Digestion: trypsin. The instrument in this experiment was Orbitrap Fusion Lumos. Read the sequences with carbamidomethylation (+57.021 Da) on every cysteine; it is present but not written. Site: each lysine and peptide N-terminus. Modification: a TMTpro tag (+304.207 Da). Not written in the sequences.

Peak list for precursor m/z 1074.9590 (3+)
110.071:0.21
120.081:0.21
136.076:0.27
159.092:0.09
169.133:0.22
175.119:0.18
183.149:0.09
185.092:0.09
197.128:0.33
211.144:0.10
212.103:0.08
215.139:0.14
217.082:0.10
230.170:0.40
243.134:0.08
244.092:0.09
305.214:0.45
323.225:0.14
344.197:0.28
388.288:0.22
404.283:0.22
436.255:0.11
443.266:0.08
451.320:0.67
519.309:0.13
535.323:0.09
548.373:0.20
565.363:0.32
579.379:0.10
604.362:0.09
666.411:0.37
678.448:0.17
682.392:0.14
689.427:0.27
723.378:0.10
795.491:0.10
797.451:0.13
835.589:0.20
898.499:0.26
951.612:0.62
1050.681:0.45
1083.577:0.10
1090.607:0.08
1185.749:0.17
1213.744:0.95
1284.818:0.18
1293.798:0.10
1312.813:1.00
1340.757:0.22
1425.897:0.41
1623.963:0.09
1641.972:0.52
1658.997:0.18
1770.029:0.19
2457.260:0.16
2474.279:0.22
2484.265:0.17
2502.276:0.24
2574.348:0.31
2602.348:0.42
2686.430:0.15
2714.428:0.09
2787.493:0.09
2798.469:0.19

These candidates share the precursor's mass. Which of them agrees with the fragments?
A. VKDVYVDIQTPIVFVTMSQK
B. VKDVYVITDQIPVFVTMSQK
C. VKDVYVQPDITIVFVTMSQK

VKDVYVITDQIPVFVTMSQK, candidate B.

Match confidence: 99%
Matched peaks:
m/z 451.320: y1
m/z 579.379: y2
m/z 666.411: y3
m/z 797.451: y4
m/z 898.499: y5
m/z 1340.757: y9
m/z 404.283: b1
m/z 951.612: b3
m/z 1050.681: b4
m/z 1213.744: b5
m/z 1312.813: b6
m/z 1425.897: b7
m/z 1641.972: b9
m/z 1770.029: b10
m/z 1623.963: b9-18
m/z 1185.749: a5
m/z 1284.818: a6
m/z 169.133: int(PV-28)
m/z 183.149: int(IP-28)
m/z 197.128: int(PV)
m/z 211.144: int(IP)
m/z 215.139: int(IT)
m/z 217.082: int(TD)
m/z 244.092: int(DQ)
m/z 344.197: int(PVF)
m/z 443.266: int(PVFV)
m/z 120.081: imm(F)
m/z 136.076: imm(Y)
m/z 305.214: cleaved tag